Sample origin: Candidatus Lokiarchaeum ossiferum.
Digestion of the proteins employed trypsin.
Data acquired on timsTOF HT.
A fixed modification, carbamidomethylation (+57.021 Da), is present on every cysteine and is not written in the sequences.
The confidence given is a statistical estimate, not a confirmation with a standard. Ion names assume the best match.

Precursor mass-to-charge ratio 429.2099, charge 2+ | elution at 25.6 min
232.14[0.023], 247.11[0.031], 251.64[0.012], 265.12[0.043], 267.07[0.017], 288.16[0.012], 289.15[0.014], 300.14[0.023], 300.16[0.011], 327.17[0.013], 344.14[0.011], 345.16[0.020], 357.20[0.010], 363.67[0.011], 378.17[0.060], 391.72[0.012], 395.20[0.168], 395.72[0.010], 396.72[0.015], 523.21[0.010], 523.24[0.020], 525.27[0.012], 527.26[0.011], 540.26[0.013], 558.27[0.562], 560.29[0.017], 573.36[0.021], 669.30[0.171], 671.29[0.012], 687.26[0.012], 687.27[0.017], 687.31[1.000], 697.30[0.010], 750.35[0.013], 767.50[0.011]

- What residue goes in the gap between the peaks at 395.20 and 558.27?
  The separation is 163.07, consistent with tyrosine (Y) at residue mass 163.06.

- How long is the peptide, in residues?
  Its length is 7 residues.

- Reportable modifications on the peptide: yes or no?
  Modifications to report: none.

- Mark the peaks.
  * 232.14 = y2
* 300.16 = b3
* 395.20 = y3
* 540.26 = y4-H2O
* 558.27 = y4
* 669.30 = y5-H2O
* 687.31 = y5

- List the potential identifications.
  {"GLEYYGR": "almost certain"}

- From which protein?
  Acetate--CoA ligase [ADP-forming] I (NEF87_001703, A0ABY6HPG9), residues 449 to 455.

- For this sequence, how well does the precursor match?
  The calculated m/z comes out at 429.2112, for an error of -3.1 ppm.